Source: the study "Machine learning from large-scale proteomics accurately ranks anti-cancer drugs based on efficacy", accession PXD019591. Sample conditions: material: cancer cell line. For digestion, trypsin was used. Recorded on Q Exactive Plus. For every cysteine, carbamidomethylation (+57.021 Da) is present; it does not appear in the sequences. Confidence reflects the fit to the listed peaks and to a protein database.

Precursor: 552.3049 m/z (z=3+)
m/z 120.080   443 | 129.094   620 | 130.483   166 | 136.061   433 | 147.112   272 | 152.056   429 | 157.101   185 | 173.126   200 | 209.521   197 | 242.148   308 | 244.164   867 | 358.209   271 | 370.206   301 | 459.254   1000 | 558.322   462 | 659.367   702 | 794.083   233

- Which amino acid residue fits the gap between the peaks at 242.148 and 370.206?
  Taking the difference yields 128.058, in agreement with glutamine (Q), residue mass 128.059.

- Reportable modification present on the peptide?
  No, none.

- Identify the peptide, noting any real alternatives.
  AGIQIVADDLTVTNPK, probability 0.99

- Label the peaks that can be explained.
  147.11: y_1 | 242.15: b_3 | 244.16: y_2 | 358.21: y_3 | 370.21: b_4 | 459.25: y_4 | 558.32: y_5 | 659.37: y_6

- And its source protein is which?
  Enolase 1 (ENO1, P00924, Saccharomyces cerevisiae), residues 314 to 329.

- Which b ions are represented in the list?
  b3 and b4.

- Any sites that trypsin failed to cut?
  None.